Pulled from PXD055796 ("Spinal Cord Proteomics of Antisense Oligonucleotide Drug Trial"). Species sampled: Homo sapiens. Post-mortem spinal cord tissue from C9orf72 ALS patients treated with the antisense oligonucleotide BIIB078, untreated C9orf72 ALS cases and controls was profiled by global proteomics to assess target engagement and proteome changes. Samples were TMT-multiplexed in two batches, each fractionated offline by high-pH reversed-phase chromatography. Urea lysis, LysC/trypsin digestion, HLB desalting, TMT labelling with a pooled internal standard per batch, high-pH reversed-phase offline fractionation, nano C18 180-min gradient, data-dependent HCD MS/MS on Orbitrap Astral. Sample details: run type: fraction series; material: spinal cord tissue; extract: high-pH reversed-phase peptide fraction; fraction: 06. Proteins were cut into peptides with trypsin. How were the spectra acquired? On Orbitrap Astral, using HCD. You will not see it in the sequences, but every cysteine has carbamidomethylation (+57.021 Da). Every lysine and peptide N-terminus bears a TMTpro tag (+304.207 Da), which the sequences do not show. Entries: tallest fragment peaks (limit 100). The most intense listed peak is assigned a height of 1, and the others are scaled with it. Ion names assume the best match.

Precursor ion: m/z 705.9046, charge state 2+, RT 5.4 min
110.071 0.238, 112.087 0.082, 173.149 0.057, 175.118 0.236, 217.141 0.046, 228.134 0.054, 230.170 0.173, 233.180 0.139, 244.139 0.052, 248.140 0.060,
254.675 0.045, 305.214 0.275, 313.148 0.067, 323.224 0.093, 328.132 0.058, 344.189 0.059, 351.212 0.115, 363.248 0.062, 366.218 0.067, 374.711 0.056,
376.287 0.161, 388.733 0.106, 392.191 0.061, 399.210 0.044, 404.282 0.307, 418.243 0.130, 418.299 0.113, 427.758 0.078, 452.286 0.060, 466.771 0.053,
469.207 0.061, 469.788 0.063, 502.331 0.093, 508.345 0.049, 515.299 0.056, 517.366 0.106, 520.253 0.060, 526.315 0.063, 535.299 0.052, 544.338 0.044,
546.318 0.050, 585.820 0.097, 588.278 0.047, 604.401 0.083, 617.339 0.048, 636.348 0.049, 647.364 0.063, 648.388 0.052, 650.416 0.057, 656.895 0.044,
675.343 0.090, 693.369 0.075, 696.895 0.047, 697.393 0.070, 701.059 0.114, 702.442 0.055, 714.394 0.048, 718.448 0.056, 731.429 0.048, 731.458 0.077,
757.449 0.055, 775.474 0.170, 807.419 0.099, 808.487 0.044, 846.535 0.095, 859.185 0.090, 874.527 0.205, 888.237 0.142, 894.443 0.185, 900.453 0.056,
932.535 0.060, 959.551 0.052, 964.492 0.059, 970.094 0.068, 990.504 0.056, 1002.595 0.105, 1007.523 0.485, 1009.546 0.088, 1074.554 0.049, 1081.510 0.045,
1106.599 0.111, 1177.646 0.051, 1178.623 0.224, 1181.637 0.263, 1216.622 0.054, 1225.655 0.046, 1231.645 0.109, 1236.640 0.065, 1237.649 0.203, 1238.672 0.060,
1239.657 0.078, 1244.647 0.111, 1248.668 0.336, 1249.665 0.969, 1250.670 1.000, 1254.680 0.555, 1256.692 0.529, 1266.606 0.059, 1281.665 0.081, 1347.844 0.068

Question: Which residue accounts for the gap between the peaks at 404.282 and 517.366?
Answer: That is a gap of 113.084, so it matches leucine or isoleucine (L/I) (residue mass 113.084).

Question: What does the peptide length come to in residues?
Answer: Number of residues: 10.

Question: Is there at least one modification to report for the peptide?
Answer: No reportable modification.

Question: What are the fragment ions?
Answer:
112.087: imm R-NH3
175.118: y1
244.139: y2-H2O
305.214: intact tag
376.287: a1
392.191: y3-NH3
404.282: b1
517.366: b2
520.253: y4-NH3
604.401: b3
636.348: y5
693.369: y6
696.895: parent-H2O++
697.393: parent-NH3++
718.448: b4
757.449: b5-H2O
775.474: b5
807.419: y7
846.535: a6
874.527: b6
894.443: y8
990.504: y9-NH3
1002.595: b7
1007.523: y9

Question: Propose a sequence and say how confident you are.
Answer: VLSNGVQFSR
Estimated confidence: very high
Close rivals: none

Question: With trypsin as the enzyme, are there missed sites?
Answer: No missed sites.

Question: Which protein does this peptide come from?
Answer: Galactose mutarotase (GALM, Q96C23), residues 122 to 131.

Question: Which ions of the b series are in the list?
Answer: b1, b2, b3, b4, b5, b6 and b7.

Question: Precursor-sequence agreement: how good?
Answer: Referenced to the computed m/z of 705.9049, the error is -0.4 ppm.